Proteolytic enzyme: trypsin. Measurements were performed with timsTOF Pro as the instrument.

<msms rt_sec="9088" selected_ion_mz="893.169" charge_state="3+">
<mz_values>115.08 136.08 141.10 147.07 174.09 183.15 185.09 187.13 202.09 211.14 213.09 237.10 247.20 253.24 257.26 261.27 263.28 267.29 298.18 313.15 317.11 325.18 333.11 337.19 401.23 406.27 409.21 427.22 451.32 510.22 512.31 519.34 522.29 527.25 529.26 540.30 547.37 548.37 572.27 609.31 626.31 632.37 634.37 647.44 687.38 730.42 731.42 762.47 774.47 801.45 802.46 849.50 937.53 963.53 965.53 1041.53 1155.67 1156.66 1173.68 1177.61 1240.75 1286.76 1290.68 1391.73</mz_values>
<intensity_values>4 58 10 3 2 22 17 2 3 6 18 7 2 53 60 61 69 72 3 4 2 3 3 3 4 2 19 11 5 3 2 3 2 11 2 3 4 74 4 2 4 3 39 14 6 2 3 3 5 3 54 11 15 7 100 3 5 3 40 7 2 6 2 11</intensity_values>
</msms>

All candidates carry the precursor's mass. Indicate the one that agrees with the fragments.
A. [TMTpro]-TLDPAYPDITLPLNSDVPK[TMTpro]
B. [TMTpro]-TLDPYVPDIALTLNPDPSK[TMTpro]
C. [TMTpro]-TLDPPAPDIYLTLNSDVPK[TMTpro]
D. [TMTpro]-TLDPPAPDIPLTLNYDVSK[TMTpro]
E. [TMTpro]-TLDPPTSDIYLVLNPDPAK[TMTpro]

The answer is A. Tally of matched b and y ions: 15 for A, 5 for B, 10 for C, 5 for D and 5 for E.

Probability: 0.99
Fragment matches:
  451.32 y1
  548.37 y2
  647.44 y3
  762.47 y4
  849.50 y5
  1173.68 y8
  1286.76 y9
  519.34 b2
  634.37 b3
  731.42 b4
  802.46 b5
  965.53 b6
  1177.61 b8
  1290.68 b9
  1391.73 b10
  1155.67 y8-H2O
  1156.66 y8-NH3
  774.47 a5
  937.53 a6
  325.18 internal-PLN
  427.22 internal-PDIT
  540.30 internal-PDITL
  136.08 Y immonium